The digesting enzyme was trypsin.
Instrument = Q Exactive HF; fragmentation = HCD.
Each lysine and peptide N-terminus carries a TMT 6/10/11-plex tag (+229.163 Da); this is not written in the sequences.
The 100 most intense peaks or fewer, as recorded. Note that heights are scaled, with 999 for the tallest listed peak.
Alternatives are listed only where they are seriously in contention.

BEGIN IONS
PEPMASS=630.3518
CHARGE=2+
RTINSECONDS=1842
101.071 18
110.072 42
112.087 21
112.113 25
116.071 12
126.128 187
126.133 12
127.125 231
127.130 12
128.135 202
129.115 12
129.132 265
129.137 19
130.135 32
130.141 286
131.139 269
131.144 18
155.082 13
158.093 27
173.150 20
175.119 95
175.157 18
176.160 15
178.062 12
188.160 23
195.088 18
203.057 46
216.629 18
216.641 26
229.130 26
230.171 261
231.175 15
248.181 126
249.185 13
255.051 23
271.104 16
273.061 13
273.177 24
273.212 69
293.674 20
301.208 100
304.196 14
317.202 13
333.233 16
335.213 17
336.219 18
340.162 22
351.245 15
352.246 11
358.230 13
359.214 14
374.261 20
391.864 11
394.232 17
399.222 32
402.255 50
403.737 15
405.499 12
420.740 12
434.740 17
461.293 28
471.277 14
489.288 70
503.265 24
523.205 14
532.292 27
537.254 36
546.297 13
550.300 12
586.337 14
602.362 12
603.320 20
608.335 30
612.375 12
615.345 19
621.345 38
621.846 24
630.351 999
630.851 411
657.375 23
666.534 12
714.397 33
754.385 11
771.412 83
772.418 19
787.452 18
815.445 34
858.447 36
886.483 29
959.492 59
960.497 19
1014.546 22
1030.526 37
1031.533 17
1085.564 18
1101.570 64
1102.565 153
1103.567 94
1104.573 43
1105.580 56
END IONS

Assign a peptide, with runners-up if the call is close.
ATSPAGTAQAR (0.99)

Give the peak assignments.
ion	m/z
imm(Q)	101.071
imm(R-NH3)	112.087
reporter ion	126.128
reporter ion	126.133
reporter ion	127.125
reporter ion	127.130
reporter ion	128.135
imm(R)	129.115
reporter ion	129.132
reporter ion	129.137
reporter ion	130.135
reporter ion	130.141
reporter ion	131.139
reporter ion	131.144
y1-NH3	158.093
y1	175.119
y2-NH3	229.130
tag ion	230.171
tag ion isotope	231.175
a1	273.212
b1	301.208
a2	374.261
b2	402.255
a3	461.293
b3-H2O	471.277
b3	489.288
y5	546.297
b4	586.337
y6	603.320
precursor-H2O++	621.345
precursor-H2O++ isotope	621.846
precursor++	630.351
precursor++ isotope	630.851
b5	657.375
b6	714.397
y8-NH3	754.385
y8	771.412
y8 isotope	772.418
a7	787.452
b7	815.445
y9	858.447
b8	886.483
y10	959.492
y10 isotope	960.497
b9	1014.546
b10	1085.564

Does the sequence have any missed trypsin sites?
No site was missed.